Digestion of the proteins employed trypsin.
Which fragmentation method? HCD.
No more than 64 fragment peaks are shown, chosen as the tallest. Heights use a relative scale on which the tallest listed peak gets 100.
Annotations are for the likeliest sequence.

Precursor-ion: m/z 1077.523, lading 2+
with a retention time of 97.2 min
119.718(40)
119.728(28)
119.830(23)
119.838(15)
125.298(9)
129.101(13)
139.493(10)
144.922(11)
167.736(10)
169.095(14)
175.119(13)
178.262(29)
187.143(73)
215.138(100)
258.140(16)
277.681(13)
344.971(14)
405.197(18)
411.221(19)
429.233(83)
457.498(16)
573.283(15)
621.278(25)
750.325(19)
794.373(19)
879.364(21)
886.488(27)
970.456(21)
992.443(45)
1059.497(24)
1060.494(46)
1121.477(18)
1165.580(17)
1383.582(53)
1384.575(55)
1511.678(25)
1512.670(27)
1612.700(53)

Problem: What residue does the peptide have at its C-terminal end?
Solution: Lysine (K)

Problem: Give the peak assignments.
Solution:
* 405.197 = y3
* 621.278 = y5
* 750.325 = y6
* 879.364 = y7
* 992.443 = y8
* 1121.477 = y9
* 1383.582 = y11
* 1511.678 = y12
* 1612.700 = y13
* 970.456 = y16^2
* 215.138 = b2
* 429.233 = b4
* 886.488 = b8
* 129.101 = y1-H2O
* 258.140 = y2-H2O
* 411.221 = b4-H2O
* 573.283 = b10-NH3^2
* 187.143 = a2
* 1384.575 = y11 M+1
* 1512.670 = y12 M+1

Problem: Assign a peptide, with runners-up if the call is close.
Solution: TLVDITKDFELEETDEEK
Est. probability: 99%
Runners-up: -